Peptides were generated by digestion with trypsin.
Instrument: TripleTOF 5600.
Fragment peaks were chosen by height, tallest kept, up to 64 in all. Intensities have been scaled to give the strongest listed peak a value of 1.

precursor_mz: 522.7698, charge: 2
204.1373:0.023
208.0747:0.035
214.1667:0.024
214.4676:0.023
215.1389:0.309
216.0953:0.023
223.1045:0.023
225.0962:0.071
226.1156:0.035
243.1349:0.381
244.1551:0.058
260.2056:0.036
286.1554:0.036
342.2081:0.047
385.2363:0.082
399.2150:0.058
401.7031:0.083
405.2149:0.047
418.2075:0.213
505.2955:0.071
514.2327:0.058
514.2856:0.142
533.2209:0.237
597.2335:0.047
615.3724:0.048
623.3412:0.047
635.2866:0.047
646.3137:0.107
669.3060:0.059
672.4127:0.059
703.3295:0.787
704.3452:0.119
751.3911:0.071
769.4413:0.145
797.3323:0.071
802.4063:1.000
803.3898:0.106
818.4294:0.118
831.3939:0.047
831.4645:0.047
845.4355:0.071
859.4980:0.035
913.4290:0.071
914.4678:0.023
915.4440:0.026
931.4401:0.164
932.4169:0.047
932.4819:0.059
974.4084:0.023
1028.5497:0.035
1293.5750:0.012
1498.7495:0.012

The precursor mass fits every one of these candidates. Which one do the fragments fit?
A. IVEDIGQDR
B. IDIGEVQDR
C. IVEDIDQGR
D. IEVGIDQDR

Choice D (IEVGIDQDR). Series b and y, matched ions: 4 for A, 5 for B, 3 for C and 9 for D.

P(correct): 99%
Assigned peaks: 215.1389 a2 | 243.1349 b2 | 342.2081 b3 | 401.7031 y7²⁺ | 418.2075 y3 | 533.2209 y4 | 646.3137 y5 | 703.3295 y6 | 802.4063 y7 | 913.4290 y8-H2O | 931.4401 y8